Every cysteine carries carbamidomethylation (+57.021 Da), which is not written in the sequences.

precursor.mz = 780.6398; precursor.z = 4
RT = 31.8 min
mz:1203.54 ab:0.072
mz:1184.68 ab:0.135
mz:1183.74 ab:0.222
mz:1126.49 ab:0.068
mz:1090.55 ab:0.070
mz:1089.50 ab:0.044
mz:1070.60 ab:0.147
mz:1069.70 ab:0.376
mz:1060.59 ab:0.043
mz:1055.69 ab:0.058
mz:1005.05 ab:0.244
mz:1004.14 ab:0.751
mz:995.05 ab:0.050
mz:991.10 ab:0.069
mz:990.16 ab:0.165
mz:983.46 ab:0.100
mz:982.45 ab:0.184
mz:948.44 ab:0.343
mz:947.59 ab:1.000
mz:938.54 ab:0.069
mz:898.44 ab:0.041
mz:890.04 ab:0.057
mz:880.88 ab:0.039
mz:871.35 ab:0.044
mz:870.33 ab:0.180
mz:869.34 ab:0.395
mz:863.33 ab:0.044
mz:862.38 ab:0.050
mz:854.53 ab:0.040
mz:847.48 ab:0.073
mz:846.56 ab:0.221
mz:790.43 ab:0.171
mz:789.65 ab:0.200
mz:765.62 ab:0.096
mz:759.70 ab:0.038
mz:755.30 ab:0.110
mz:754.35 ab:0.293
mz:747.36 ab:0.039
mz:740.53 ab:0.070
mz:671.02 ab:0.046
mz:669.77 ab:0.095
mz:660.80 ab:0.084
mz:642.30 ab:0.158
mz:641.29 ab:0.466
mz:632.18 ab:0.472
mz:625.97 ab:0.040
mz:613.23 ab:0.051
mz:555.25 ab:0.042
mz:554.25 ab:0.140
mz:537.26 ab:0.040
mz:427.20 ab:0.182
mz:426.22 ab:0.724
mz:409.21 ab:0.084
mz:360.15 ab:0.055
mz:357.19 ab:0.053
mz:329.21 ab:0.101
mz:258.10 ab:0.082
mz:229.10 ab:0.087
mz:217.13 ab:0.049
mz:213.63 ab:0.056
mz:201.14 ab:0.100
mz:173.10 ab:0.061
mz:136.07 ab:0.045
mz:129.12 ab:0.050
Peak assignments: b17++ 947.59, b18++ 1004.14, y4+ 426.22, b17+++ 632.18, y6+ 641.29, y8+ 869.34, b19++ 1069.70, y7+ 754.35, b21++ 1183.74, b15++ 846.56, b21+++ or b14++ 789.65, y9+ 982.45, y4+ isotope 427.20, y8+ isotope 870.33, y6+ isotope 642.30, y5+ 554.25, y7+ isotope 755.30, y3+ 329.21, y9+ isotope 983.46, b18+++ 669.77, y4-NH3+ 409.21, b17-H2O++ 938.54, b16++ 890.04, y4++ 213.63, b18-H2O++ 995.05, imm. Y 136.07, b19-H2O++ 1060.59, y5+ isotope 555.25, y5-NH3+ 537.26, b16-H2O++ 880.88
Peptide matches:
1. VSEAFHYLSHAQHAISDLMLDLSQPGPR: very high, 98%
PTMs: none
Chemical formula: C138H211N39O42S
Precursor error: +0.2 ppm
Backbone bonds with an ion: 11 of 27
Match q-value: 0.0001
Order not shown by the fragments: V1-I15, G26-R28

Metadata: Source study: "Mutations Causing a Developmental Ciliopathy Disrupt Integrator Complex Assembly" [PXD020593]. The study's record names Drosophila melanogaster and Homo sapiens. Recorded for this sample: strain: S2. The digestion used trypsin. Acquisition was done on Orbitrap Fusion. Fragment masses are of low resolution, good to about 0.5 m/z.